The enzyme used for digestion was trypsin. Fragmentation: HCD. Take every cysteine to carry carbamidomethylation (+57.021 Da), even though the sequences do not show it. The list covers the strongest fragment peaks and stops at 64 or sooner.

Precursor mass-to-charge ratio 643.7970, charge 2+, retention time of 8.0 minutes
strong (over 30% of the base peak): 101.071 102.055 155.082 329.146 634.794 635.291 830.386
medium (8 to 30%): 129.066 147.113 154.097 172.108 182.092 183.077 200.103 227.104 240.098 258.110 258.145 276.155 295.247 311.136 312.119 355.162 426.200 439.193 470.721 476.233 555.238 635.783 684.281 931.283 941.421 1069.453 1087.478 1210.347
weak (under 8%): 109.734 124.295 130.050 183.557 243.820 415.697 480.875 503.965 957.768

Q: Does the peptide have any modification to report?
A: Modifications to report: none.

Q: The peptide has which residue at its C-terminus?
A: Residue: lysine (K).

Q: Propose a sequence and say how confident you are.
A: QAEQPEQAEEK
Conf.: 0.99
Lower-ranked matches: none

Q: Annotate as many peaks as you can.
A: 101.071: a1, 102.055: immonium E, 147.113: y1, 172.108: a2, 182.092: b2-H2O, 183.077: b2-NH3, 200.103: b2, 227.104: int PE, 240.098: int EQ-H2O, 258.110: int EQ, 258.145: y2-H2O, 276.155: y2, 311.136: b3-H2O, 312.119: b3-NH3, 329.146: b3, 355.162: int EQP, 415.697: y7++, 426.200: int AEQP, 439.193: b4-H2O, 470.721: y8-H2O++, 476.233: y4, 555.238: int PEQAE, 634.794: prec-H2O++, 635.291: prec-NH3++, 684.281: int PEQAEE, 830.386: y7, 941.421: y8-NH3, 1087.478: y9

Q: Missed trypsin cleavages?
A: No, none.

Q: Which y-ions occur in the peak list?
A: y1, y2, y4, y7 and y9.

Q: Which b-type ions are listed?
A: b2 and b3.